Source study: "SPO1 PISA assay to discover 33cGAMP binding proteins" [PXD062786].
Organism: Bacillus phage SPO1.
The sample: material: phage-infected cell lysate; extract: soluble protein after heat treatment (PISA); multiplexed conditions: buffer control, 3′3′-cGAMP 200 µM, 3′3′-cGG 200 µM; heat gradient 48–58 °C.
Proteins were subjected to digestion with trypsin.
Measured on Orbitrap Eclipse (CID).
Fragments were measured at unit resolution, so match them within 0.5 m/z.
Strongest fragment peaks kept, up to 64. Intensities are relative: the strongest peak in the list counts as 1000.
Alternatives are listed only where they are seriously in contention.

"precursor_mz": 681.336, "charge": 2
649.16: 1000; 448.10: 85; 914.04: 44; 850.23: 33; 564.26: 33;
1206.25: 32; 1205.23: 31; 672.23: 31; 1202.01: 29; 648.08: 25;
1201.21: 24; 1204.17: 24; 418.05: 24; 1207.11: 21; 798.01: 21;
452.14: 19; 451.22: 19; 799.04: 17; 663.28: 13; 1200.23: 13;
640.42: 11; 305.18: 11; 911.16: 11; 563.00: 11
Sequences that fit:
  (+304.21)-FM(+15.99)AEDSSVR, 90%
Modified residues: a TMTpro tag on the N-terminus and oxidation on M2
Chemical formula: C51[13C]7H93N13[15N]2O20S
Matched intensity: 11%
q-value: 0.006
Observed mass: 1360.657 Da
Stretches of unproven order: M2-D5, S6-R9
Labelled peaks:
- y4, 448.10
- b1, 452.14
- b5, 914.04
- p-H2O^2+, 672.23